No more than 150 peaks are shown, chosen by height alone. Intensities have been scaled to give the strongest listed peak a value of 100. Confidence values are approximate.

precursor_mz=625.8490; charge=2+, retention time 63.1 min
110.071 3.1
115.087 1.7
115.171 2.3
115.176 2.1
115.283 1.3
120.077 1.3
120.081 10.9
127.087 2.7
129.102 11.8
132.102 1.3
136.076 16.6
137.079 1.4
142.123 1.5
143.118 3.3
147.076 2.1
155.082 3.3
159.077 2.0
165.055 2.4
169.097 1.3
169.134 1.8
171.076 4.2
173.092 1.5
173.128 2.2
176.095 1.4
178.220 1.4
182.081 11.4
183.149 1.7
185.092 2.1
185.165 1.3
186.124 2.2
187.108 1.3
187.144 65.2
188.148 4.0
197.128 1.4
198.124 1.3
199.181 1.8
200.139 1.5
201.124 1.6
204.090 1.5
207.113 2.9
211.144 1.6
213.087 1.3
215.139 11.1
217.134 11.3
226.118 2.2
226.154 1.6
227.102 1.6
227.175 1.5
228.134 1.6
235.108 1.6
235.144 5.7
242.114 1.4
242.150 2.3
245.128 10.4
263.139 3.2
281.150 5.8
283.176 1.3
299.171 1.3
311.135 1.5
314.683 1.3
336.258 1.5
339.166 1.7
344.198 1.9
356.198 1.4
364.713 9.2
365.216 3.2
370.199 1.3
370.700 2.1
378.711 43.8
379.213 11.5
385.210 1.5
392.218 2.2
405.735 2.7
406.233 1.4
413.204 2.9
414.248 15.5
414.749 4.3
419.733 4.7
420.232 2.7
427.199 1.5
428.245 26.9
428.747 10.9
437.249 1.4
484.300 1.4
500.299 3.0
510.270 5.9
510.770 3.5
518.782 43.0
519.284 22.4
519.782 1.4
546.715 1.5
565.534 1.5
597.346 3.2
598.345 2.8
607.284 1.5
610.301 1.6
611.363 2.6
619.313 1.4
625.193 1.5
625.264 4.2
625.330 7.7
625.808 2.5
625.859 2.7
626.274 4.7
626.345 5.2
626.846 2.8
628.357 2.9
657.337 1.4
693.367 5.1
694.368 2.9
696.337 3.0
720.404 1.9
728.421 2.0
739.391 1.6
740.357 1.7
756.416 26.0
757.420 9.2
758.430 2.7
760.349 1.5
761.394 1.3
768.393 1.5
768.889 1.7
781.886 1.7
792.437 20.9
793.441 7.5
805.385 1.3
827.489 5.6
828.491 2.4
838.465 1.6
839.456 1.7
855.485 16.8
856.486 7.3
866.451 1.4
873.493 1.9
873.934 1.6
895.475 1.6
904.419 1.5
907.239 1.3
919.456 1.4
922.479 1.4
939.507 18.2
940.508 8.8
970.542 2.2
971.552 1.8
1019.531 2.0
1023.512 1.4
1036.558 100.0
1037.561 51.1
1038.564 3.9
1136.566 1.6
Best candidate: TIPFVRQQVY, 99%
Chemical formula: C59H91N15O15
Mass error: +1.2 ppm
Share of listed intensity explained: 58%
Bond coverage: 6 of 9
Source protein: Trifunctional enzyme subunit alpha, mitochondrial (HADHA, P40939)
Observed mass: 1249.683 Da
Explained peaks: [(120.081, "Imm-F"), (136.076, "Imm-Y"), (137.079, "Imm-Y+i"), (182.081, "y1"), (183.149, "IP-CO internal"), (187.144, "a2"), (188.148, "a2+i"), (197.128, "b2-H2O"), (200.139, "QV-CO internal"), (211.144, "IP internal"), (215.139, "b2"), (217.134, "PF-CO internal"), (228.134, "QV internal"), (245.128, "PF internal"), (263.139, "y2-H2O"), (281.150, "y2"), (344.198, "PFV internal"), (500.299, "PFVR internal"), (510.270, "y8-NH3^2"), (510.770, "y8-NH3^2+i"), (518.782, "y8^2"), (519.284, "y8^2+i"), (519.782, "y8^2+2i"), (628.357, "PFVRQ internal"), (693.367, "y5"), (694.368, "y5+i"), (756.416, "PFVRQQ internal"), (757.420, "PFVRQQ internal+i"), (758.430, "PFVRQQ internal+2i"), (792.437, "y6"), (793.441, "y6+i"), (922.479, "y7-NH3"), (939.507, "y7"), (940.508, "y7+i"), (970.542, "b8"), (971.552, "b8+i"), (1019.531, "y8-NH3"), (1036.558, "y8"), (1037.561, "y8+i"), (1038.564, "y8+2i")]

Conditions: Sample origin: Homo sapiens. Sample details: extract: HLA-I bound peptides (immunoprecipitation). No protease was used to prepare these peptides. Data were collected with HCD fragmentation on Orbitrap Fusion Lumos.